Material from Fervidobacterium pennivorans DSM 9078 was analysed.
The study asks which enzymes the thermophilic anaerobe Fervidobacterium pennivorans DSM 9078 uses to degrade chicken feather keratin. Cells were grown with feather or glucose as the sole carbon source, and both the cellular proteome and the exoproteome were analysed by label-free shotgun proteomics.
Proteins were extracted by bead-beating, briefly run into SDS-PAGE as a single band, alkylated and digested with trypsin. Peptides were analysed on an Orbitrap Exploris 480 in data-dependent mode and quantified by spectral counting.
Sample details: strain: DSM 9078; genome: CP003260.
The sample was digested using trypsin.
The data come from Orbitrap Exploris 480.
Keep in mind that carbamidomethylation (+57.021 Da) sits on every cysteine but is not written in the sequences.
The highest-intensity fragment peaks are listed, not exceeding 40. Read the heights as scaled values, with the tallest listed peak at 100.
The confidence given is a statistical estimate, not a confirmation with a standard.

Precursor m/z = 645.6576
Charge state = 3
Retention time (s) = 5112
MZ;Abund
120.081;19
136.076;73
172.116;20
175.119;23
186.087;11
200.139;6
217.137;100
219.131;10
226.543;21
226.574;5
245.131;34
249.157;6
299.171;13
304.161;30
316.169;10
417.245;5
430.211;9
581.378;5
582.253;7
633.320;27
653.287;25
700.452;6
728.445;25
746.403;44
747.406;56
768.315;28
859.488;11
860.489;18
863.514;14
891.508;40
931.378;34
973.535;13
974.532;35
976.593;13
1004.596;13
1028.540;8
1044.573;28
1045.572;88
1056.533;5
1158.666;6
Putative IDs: {"LRLPTFYIYDAYDER": "secure"}
Mods: none
Molecular formula: C91H131N21O26
Calculated mass: 1933.9574 Da
Precursor error: -3.3 ppm
Bonds covered: 9 of 14
Protein match: Mismatch repair ATPase (MutS family) (Ferpe_0544, H9UAY9)
Location: 144-158
Matched peaks: imm F = 120.081, imm Y = 136.076, y1 = 175.119, y2 = 304.161, b5 = 581.378, y4 = 582.253, y5 = 653.287, a6 = 700.452, b6 = 728.445, y6 = 768.315, a7 = 863.514, b7 = 891.508, y7 = 931.378, a8 = 976.593, b8 = 1004.596
Probably co-isolated: MIANILSEIER (2+), giving b2 = 245.131, b3 = 316.169, y3 = 417.245, b4 = 430.211, y5 = 633.320, y6 = 746.403, y7 = 859.488, y8 = 973.535, y9 = 1044.573